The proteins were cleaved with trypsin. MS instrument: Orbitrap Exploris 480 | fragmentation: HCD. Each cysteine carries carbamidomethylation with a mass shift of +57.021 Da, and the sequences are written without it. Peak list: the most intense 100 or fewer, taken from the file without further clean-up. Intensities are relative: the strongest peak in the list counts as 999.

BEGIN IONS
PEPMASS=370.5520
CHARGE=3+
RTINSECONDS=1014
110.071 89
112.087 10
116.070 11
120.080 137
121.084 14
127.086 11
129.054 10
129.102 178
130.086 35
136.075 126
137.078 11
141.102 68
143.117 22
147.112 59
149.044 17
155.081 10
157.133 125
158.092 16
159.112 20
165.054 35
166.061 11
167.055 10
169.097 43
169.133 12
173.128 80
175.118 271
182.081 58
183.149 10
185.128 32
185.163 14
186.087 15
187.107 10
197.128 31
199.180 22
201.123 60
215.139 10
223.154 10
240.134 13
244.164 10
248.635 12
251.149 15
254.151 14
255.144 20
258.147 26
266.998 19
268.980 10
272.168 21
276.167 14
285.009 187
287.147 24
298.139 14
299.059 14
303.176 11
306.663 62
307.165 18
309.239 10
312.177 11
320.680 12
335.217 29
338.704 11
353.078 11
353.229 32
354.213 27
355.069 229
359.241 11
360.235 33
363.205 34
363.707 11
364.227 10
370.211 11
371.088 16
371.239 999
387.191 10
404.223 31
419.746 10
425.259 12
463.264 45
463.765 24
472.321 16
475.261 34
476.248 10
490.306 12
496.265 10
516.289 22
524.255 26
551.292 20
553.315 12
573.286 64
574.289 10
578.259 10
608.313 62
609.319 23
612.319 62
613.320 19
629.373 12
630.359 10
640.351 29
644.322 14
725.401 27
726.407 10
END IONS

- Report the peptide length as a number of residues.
  10 residues long.

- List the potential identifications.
  ALSLIHDGKR - 0.99

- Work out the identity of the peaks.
  m/z 175.118: y1
m/z 157.133: a2
m/z 110.071: imm(H)
m/z 306.663: y5(2+)
m/z 612.319: y5
m/z 463.264: y8(2+)
m/z 475.261: y4
m/z 363.205: y6(2+)
m/z 360.235: y3
m/z 185.128: b2
m/z 404.223: b8(2+)
m/z 725.401: y6
m/z 463.765: y8(2+)+i
m/z 613.320: y5+i
m/z 307.165: y5(2+)+i
m/z 158.092: y1-NH3
m/z 254.151: b3-H2O
m/z 363.707: y6(2+)+i
m/z 244.164: a3
m/z 726.407: y6+i
m/z 112.087: imm(R-NH3)
m/z 419.746: y7(2+)

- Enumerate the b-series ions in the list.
  b2 and b8.

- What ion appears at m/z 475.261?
  The peak at m/z 475.261 is y4: the last 4 residues (DGKR), charge 1+.

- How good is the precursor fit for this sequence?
  The calculated m/z comes out at 370.5524, for an error of -1.0 ppm.

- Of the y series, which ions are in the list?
  y1, y3, y4, y5, y6, y7 and y8.